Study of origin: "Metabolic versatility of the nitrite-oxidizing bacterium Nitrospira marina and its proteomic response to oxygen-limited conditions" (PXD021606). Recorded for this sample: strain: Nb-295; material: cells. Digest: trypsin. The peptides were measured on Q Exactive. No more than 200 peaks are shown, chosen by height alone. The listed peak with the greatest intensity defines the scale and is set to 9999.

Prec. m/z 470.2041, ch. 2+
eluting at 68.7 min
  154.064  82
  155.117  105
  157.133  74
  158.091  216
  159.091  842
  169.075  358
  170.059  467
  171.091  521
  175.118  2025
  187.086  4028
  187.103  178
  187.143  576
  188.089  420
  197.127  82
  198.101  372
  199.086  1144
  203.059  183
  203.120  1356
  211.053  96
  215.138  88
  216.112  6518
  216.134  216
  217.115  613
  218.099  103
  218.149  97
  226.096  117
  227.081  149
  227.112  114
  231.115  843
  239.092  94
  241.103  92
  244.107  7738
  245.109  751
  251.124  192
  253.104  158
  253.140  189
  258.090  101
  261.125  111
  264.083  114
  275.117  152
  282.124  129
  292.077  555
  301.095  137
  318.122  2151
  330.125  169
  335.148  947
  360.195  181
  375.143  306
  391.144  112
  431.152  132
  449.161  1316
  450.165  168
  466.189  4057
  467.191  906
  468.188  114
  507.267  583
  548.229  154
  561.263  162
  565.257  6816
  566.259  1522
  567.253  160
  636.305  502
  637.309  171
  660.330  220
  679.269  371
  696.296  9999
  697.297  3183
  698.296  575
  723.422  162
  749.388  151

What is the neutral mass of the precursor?
(m/z − 1.00728) × 2 = 938.394 Da.

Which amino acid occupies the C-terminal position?
Arginine [R].

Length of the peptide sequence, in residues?
Number of residues: 7.

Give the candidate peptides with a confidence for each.
GWMVMC[+57.0215]R
Probability: 0.95
Runners-up: none

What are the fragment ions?
158.091 is y1-NH3, 159.091 is W immonium, 175.118 is y1, 203.120 is MV-CO internal, 216.112 is a2, 217.115 is a2 isotope, 226.096 is b2-H2O, 231.115 is MV internal, 244.107 is b2, 245.109 is b2 isotope, 264.083 is MC[+57.0215]-CO internal, 292.077 is MC[+57.0215] internal, 318.122 is y2-NH3, 335.148 is y2, 375.143 is b3, 391.144 is VMC[+57.0215] internal, 449.161 is y3-NH3, 450.165 is y3-NH3 isotope, 466.189 is y3, 467.191 is y3 isotope, 548.229 is y4-NH3, 565.257 is y4, 566.259 is y4 isotope, 679.269 is y5-NH3, 696.296 is y5, 697.297 is y5 isotope, 698.296 is y5 2nd isotope

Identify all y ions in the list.
y1, y2, y3, y4 and y5.

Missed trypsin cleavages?
No site was missed.

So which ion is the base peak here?
The ion observed at m/z 696.296 is y5. It represents the last 5 residues (MVMCR), charge 1+.

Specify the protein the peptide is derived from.
Nitrate oxidoreductase subunit alpha (NSPZN2_180002, A0ABM8RCL4, Nitrospira defluvii), residues 795 to 801 (shared; other genes: 1).